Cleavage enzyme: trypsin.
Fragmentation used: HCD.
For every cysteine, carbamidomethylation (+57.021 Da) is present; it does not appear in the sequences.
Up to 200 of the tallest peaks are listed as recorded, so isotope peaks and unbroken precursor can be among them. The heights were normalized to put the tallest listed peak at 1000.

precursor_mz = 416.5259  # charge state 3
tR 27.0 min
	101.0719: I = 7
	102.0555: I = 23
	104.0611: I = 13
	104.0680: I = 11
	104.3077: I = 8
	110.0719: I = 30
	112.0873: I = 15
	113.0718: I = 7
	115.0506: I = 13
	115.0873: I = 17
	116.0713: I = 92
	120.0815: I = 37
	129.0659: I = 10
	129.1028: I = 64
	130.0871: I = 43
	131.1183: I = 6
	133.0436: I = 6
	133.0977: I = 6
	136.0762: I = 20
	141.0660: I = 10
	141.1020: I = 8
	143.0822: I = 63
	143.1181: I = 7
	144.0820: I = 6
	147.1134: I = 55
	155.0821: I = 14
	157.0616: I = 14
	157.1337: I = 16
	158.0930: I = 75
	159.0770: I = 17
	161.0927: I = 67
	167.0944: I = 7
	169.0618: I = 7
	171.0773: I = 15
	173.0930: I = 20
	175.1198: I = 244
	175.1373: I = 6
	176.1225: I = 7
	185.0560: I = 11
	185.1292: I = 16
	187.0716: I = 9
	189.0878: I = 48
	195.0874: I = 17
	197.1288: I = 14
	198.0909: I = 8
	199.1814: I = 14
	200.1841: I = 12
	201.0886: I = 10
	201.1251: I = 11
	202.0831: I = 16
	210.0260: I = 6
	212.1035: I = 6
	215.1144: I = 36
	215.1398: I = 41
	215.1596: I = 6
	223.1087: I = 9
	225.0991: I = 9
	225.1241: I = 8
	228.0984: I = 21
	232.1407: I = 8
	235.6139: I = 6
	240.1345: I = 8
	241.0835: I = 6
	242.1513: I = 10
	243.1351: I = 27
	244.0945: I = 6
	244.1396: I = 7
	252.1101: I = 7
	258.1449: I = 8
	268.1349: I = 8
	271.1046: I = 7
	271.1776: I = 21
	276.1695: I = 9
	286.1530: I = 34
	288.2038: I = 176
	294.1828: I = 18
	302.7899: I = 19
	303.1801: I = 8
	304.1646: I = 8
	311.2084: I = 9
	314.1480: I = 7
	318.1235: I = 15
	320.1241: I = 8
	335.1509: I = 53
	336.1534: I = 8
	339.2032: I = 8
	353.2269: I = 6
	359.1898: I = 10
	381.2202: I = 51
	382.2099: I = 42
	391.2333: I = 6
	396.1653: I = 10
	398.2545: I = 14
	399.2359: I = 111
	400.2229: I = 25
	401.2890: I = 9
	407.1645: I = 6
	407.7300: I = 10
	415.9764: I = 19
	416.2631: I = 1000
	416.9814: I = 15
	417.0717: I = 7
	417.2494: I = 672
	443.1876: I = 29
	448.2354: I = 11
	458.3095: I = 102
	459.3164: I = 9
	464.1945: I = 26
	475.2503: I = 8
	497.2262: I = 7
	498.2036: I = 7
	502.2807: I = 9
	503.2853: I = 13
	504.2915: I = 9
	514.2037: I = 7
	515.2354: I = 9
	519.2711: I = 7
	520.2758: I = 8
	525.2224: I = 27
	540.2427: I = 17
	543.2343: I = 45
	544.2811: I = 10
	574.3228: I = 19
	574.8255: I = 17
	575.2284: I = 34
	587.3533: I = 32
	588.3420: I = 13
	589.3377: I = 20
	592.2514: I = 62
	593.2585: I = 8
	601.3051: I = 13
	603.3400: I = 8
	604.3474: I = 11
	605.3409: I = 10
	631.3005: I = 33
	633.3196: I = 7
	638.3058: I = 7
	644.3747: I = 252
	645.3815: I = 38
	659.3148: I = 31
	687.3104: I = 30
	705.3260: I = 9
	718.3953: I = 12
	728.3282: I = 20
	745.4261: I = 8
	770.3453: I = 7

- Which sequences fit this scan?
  {"GHGGSFIQECR": "confident, 99%"}

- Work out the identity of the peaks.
  175.1198	y1
335.1509	y2
464.1945	y3
592.2514	y4
195.0874	b2
252.1101	b3
396.1653	b5
543.2343	b6
158.0930	y1-NH3
318.1235	y2-NH3
575.2284	y4-NH3
525.2224	b6-H2O
638.3058	b7-H2O
167.0944	a2
515.2354	a6
202.0831	internal GGS
101.0719	Imm-Q
102.0555	Imm-E
110.0719	Imm-H
112.0873	Imm-R-NH3
120.0815	Imm-F
133.0436	Imm-C(cam)
176.1225	y1 iso1
336.1534	y2 iso1
593.2585	y4 iso1

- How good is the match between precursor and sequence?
  m/z calculated: 416.5244. Resulting error: +3.7 ppm.